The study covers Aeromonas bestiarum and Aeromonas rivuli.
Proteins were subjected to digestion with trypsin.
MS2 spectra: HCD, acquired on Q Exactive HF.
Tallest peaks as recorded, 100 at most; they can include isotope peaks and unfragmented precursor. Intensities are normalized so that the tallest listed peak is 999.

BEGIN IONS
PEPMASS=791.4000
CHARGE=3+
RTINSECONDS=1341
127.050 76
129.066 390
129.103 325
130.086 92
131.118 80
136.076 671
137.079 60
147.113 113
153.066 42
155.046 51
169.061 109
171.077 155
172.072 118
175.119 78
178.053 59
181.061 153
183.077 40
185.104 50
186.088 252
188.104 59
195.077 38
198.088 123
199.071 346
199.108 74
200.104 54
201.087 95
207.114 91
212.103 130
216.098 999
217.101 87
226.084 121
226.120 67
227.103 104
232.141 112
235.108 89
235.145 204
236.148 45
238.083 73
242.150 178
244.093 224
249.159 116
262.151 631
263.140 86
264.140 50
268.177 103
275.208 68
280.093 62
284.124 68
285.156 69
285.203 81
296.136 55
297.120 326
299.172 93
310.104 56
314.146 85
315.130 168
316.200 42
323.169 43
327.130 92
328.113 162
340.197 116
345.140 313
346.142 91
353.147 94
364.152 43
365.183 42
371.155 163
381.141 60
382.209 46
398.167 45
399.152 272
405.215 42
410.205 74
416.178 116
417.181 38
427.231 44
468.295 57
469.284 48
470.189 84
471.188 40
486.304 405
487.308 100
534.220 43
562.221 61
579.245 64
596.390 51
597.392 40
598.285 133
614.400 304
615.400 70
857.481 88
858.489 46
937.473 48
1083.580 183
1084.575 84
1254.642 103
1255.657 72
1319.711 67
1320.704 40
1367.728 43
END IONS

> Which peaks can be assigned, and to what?
129.07 (internal GA); 129.10 (y1-H2O+); 130.09 (y1-NH3+); 136.08 (immonium Y); 137.08 (immonium Y isotope); 147.11 (y1+); 172.07 (internal GN); 183.08 (internal EA-H2O); 186.09 (internal QG); 188.10 (a2+); 198.09 (b2-H2O+); 199.07 (b2-NH3+); 199.11 (internal PE-CO); 201.09 (internal EA); 207.11 (internal AY-CO); 212.10 (internal NP); 216.10 (b2+); 217.10 (b2+ isotope); 226.08 (internal NE-H2O); 227.10 (internal PE); 235.11 (internal AY); 235.15 (y4-NH3++); 242.15 (internal LQ); 244.09 (internal NE); 275.21 (y2+); 284.12 (internal PEG); 285.16 (internal LGN); 297.12 (internal NEA-H2O); 299.17 (internal LQG); 314.15 (internal QGQ); 315.13 (internal NEA); 327.13 (b3-H2O+); 328.11 (b3-NH3+); 340.20 (internal KPN); 345.14 (b3+); 346.14 (internal EAY-H2O); 364.15 (internal EAY); 382.21 (internal LGNP); 398.17 (b4-H2O+); 399.15 (b4-NH3+); 405.22 (internal YLQ); 416.18 (b4+); 417.18 (b4+ isotope); 427.23 (internal LQGQ); 468.30 (y4-H2O+); 470.19 (internal PEGAD); 471.19 (internal PEGAD isotope); 486.30 (y4+); 487.31 (y4+ isotope); 579.25 (b5+); 598.29 (internal PEGADK); 614.40 (y5+); 615.40 (y5+ isotope); 857.48 (y8+); 858.49 (y8+ isotope); 1083.58 (y10+); 1084.58 (y10+ isotope); 1254.64 (y12+); 1367.73 (y13+)

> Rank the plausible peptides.
- TNEAYLQGQLGNPEGADKPNKK: 99%

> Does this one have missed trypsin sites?
1 in total, after K21.